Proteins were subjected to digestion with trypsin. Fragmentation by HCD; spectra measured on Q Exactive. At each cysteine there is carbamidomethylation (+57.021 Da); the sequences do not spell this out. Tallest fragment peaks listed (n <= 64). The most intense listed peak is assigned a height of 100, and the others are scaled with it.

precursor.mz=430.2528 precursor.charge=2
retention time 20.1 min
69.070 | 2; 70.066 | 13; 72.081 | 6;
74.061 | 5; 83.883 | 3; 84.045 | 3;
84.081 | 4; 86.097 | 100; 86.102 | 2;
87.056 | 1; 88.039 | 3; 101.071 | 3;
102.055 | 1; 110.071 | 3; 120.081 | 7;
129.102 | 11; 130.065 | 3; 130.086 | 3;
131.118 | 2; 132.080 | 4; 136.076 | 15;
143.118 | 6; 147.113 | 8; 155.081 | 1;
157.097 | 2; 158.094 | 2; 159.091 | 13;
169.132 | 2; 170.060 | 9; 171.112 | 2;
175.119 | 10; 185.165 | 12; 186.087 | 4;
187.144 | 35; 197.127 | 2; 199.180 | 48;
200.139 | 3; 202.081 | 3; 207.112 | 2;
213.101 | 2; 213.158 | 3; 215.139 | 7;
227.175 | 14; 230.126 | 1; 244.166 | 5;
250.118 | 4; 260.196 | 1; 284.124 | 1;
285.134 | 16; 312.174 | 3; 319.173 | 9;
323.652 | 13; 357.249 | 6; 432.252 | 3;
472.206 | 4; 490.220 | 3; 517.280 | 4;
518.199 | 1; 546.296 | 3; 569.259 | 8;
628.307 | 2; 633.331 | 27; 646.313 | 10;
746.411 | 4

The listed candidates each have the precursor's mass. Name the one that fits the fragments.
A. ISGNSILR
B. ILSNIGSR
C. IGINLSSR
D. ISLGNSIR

Pick B, ILSNIGSR. Matched b and y ion counts: 2 for A, 7 for B, 3 for C and 3 for D.

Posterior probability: 0.99
Interpreted peaks: {"L/I immonium": 86.097, "a2+": 199.180, "y6+": 633.331, "b2+": 227.175, "y1+": 175.119, "y3+": 319.173, "IG-CO internal": 143.118, "y7+": 746.411, "y4+": 432.252, "y5+": 546.296, "SN internal": 202.081, "y1-NH3+": 158.094, "IG internal": 171.112, "N immonium": 87.056}